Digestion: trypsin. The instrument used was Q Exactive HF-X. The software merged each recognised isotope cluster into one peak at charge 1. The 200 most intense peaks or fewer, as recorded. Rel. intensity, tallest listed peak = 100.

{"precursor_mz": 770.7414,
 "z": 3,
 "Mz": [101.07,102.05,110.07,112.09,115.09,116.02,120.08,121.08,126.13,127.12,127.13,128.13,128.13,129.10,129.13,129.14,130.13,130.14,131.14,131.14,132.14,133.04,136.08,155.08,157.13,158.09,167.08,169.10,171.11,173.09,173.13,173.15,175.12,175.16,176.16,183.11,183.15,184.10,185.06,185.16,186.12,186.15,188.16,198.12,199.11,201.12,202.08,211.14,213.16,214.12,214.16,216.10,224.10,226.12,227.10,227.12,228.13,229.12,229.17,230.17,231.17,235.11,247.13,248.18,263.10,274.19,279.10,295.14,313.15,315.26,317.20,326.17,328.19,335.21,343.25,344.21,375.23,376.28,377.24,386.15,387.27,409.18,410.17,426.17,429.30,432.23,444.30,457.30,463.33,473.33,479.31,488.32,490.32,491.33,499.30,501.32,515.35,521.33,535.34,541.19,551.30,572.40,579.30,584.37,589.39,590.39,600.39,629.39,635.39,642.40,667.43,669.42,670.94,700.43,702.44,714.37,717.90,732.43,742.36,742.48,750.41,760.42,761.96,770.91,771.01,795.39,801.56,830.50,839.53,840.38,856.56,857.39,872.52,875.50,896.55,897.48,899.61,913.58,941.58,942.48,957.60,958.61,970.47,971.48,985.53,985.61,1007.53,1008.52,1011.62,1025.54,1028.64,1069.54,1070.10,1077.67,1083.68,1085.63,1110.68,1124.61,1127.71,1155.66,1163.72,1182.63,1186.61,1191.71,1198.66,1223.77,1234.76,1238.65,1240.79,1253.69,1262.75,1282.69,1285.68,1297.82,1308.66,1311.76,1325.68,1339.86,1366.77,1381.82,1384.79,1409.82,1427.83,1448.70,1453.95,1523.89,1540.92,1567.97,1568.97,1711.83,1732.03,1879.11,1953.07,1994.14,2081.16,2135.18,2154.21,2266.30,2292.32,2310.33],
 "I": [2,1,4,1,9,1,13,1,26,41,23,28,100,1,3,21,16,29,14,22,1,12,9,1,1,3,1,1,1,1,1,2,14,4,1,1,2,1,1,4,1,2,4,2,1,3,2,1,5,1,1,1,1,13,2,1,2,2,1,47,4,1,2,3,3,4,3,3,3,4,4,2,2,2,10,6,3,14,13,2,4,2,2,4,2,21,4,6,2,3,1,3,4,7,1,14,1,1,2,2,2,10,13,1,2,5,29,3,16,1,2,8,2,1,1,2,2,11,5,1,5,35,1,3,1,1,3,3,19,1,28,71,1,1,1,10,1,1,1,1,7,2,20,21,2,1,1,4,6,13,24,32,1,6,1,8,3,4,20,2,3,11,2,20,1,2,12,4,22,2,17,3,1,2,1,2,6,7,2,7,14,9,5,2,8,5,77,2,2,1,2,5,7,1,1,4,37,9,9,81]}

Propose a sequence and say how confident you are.
[TMT6plex]-LTGVC[Carbamidomethyl]PQSNVQFDFLTVR
P(correct): 99%

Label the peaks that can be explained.
y1 +R = 175.12, y2 +V = 274.19, y3 +T = 375.23, y4 +L = 488.32, y5 +F = 635.39, y6 +D = 750.41, y7 +F = 897.48, y8 +Q = 1025.54, y9 +V = 1124.61, y10 +N = 1238.65, y11 +S = 1325.68, b1 +[TMT6plex]-L = 343.25, b2 +T = 444.30, b3 +G = 501.32, b4 +V = 600.39, b5 +C[Carbamidomethyl] = 760.42, b7 +PQ = 985.53, b9 +SN = 1186.61, b10 +V = 1285.68, y1-NH3 = 158.09, y8-H2O = 1007.53, y8-NH3 = 1008.52, y11-NH3 = 1308.66, a1 = 315.26, a3 = 473.33, a4 = 572.40, a5 = 732.43, Q immonium = 101.07, R-NH3 immonium = 112.09, F immonium = 120.08, C(cam) immonium = 133.04, tag ion = 230.17, tag reporter = 126.13, tag reporter = 127.12, tag reporter = 127.13, tag reporter = 128.13, tag reporter = 128.13, tag reporter = 129.13, tag reporter = 129.14, tag reporter = 130.13, tag reporter = 130.14, tag reporter = 131.14, tag reporter = 131.14, F immonium 13C = 121.08, tag reporter 13C = 132.14, tag ion 13C = 231.17

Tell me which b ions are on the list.
b1, b2, b3, b4, b5, b7, b9 and b10.

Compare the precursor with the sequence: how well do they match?
Against the calculated m/z of 770.7420, the error is -0.7 ppm.

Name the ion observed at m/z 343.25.
The peak at m/z 343.25 is assigned to b1, which represents the first residue (L), charge 1+.